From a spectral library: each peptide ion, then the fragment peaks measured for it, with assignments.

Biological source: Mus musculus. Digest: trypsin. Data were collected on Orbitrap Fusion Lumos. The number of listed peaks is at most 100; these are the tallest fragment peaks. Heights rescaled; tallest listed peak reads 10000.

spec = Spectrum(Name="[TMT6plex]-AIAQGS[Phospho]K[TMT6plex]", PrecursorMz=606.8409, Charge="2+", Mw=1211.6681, peak_list=[
    (178.32,186),
    (230.17,828,"tag ion"),
    (273.21,192,"a1"),
    (301.21,536,"b1"),
    (376.28,414,"y1"),
    (386.30,146,"a2"),
    (414.29,423,"b2"),
    (485.33,314,"b3"),
    (502.32,279,"y3-98"),
    (534.85,116),
    (542.85,103),
    (543.85,114),
    (548.85,488),
    (549.34,177),
    (557.85,10000,"parent-98^2+"),
    (566.86,2629),
    (584.83,109),
    (613.39,252,"b4"),
    (630.38,195,"y4-98"),
    (701.41,466,"y5-98"),
    (739.43,206,"b6-98"),
    (757.44,106),
    (814.50,298,"y6-98"),
    (885.53,224),
    (956.57,260),
    (957.57,690),
    (959.58,369),
    (960.58,558),
    (975.58,112)
])
Probability: 0.99

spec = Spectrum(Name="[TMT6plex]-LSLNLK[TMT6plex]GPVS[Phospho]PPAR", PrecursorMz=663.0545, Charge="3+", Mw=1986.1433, peak_list=[
    (175.12,417,"y1"),
    (230.17,753,"tag ion"),
    (315.26,166,"a1"),
    (343.25,261,"b1"),
    (376.28,138),
    (423.23,162,"y4-17"),
    (430.29,141,"b2"),
    (440.26,2043,"y4"),
    (507.00,202),
    (507.33,303),
    (543.37,134,"b3"),
    (550.38,129),
    (564.38,518,"b6^2+"),
    (592.89,659,"b7^2+"),
    (624.73,317),
    (630.40,3171,"parent-98^3+"),
    (630.73,10000),
    (636.40,811),
    (636.73,2296),
    (657.41,227,"b4"),
    (676.95,193),
    (677.46,255),
    (690.95,189,"b9^2+"),
    (691.45,197,"b9^2+ 13C"),
    (705.40,126,"y7-98"),
    (725.46,1359,"b10-98^2+"),
    (725.96,1766,"b10-98^2+ 13C"),
    (734.47,243),
    (734.97,398),
    (762.42,267,"y8-98"),
    (770.50,133,"b5"),
    (773.97,124,"y13-98^2+"),
    (774.47,296),
    (831.01,223),
    (858.02,225),
    (858.53,269),
    (866.03,349),
    (866.53,1179),
    (875.53,184),
    (1292.79,163)
])
Probability: 0.99